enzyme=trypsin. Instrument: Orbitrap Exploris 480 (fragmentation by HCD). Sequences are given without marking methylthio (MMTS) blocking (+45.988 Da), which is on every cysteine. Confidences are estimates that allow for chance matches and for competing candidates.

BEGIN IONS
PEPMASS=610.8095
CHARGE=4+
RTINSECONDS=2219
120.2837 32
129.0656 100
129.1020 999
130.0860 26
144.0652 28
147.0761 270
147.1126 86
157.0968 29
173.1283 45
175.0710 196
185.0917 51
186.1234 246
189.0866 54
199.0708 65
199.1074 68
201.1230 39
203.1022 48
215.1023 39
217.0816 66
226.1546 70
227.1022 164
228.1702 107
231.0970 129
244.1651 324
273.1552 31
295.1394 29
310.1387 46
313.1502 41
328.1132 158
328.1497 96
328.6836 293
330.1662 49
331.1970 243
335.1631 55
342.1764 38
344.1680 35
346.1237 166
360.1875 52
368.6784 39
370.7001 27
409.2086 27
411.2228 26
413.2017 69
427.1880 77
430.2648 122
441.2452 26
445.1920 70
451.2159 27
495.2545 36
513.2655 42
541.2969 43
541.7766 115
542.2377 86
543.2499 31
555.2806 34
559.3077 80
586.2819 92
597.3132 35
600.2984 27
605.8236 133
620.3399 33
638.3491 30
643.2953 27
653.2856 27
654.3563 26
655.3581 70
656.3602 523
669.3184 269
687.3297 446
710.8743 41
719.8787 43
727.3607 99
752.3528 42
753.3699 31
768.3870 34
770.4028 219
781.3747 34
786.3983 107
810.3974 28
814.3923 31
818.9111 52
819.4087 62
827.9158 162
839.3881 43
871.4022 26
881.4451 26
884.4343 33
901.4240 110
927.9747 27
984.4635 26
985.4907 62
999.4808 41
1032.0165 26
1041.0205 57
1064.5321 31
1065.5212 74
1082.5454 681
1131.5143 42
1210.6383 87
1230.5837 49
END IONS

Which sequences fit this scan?
SSGKPETVDTEVKPSQNPEVSPK
Estimated probability: 0.99

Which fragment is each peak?
129.1020 = y1-H2O, 130.0860 = y1-NH3, 147.0761 = a2, 147.1126 = y1, 157.0968 = y3-H2O 2+, 173.1283 = TV-CO internal, 175.0710 = b2, 185.0917 = PS internal, 186.1234 = GK internal, 189.0866 = DT-CO internal, 199.0708 = DT-H2O internal, 199.1074 = PE-CO internal, 201.1230 = TV internal, 203.1022 = ET-CO internal, 215.1023 = VD internal, 217.0816 = DT internal, 226.1546 = y2-H2O, 227.1022 = PE internal, 228.1702 = VK internal, 231.0970 = ET internal, 244.1651 = y2, 273.1552 = SGK internal, 295.1394 = PSQ-H2O internal, 310.1387 = PET-H2O internal, 313.1502 = PSQ internal, 328.1132 = DTE-H2O internal, 328.1497 = PET internal, 328.6836 = y6 2+, 330.1662 = ETV internal, 331.1970 = y3, 335.1631 = b7-H2O 2+, 342.1764 = b4-H2O, 344.1680 = b7 2+, 346.1237 = DTE internal, 360.1875 = b4, 413.2017 = PEVS internal, 430.2648 = y4, 441.2452 = KPSQ internal, 445.1920 = ETVD internal, 451.2159 = b9 2+, 541.2969 = y5-H2O, 541.7766 = y10 2+, 559.3077 = y5, 586.2819 = b6, 597.3132 = y11-NH3 2+, 605.8236 = y11 2+, 638.3491 = y6-H2O, 643.2953 = PETVDT internal, 653.2856 = PSQNPE internal, 655.3581 = y12 2+, 656.3602 = y6, 669.3184 = b7-H2O, 687.3297 = b7, 710.8743 = y13-H2O 2+, 719.8787 = y13 2+, 753.3699 = y7-NH3, 768.3870 = b8-H2O, 770.4028 = y7, 786.3983 = b8, 818.9111 = y15-H2O 2+, 819.4087 = y15-NH3 2+, 827.9158 = y15 2+, 901.4240 = b9, 927.9747 = y17 2+, 984.4635 = b10-H2O, 985.4907 = y9, 1032.0165 = y19-H2O 2+, 1041.0205 = y19 2+, 1064.5321 = y10-H2O, 1065.5212 = y10-NH3, 1082.5454 = y10, 1131.5143 = b11, 1210.6383 = y11, 1230.5837 = b12

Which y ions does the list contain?
y1, y2, y3, y4, y5, y6, y7, y9, y10, y11, y12, y13, y15, y17 and y19.

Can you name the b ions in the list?
b2, b4, b6, b7, b8, b9, b11 and b12.

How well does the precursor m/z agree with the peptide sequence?
Expected m/z 610.8105; deviation -1.6 ppm.

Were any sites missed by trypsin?
No missed cleavages.